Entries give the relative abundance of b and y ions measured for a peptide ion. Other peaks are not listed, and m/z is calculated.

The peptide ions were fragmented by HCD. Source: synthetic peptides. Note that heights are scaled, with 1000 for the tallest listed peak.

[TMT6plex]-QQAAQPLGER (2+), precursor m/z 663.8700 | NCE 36
• 175.119 — 820 = y1+
• 358.229 — 470 = b1+
• 486.287 — 370 = b2+
• 557.324 — 220 = b3+
• 571.320 — 280 = y5+
• 628.362 — 400 = b4+
• 756.420 — 1000 = b5+
• 770.416 — 240 = y7+
• 841.453 — 320 = y8+
• 966.557 — 90 = b7+
• 969.511 — 430 = y9+
• 1152.621 — 190 = b9+

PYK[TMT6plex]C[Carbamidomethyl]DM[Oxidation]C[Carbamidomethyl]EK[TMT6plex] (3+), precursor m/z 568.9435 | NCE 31
• 261.123 — 480 = b2+
• 309.694 — 240 = b3++
• 333.178 — 100 = y3++
• 376.276 — 570 = y1+
• 389.710 — 210 = b4++
• 406.696 — 100 = y4++
• 447.223 — 1000 = b5++
• 464.209 — 30 = y5++
• 505.318 — 560 = y2+
• 520.741 — 110 = b6++
• 544.225 — 80 = y6++
• 600.756 — 80 = b7++
• 618.381 — 230 = b3+
• 665.349 — 900 = y3+
• 722.854 — 670 = y7++
• 778.412 — 40 = b4+
• 804.385 — 330 = y8++
• 812.384 — 310 = y4+
• 893.439 — 160 = b5+
• 927.411 — 100 = y5+
• 1087.442 — 60 = y6+

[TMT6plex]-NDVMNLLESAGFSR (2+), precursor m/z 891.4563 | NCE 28
• 175.119 — 180 = y1+
• 262.151 — 50 = y2+
• 344.213 — 180 = b1+
• 459.240 — 1000 = b2+
• 466.241 — 90 = y4+
• 537.278 — 60 = y5+
• 558.308 — 310 = b3+
• 624.310 — 470 = y6+
• 689.349 — 190 = b4+
• 753.353 — 100 = y7+
• 803.392 — 200 = b5+
• 866.437 — 190 = y8+
• 916.476 — 270 = b6+
• 979.521 — 80 = y9+
• 1029.560 — 170 = b7+
• 1093.564 — 140 = y10+
• 1158.603 — 320 = b8+
• 1224.604 — 190 = y11+
• 1245.635 — 40 = b9+
• 1316.672 — 40 = b10+
• 1323.673 — 470 = y12+
• 1373.693 — 70 = b11+
• 1438.699 — 110 = y13+
• 1607.794 — 40 = b13+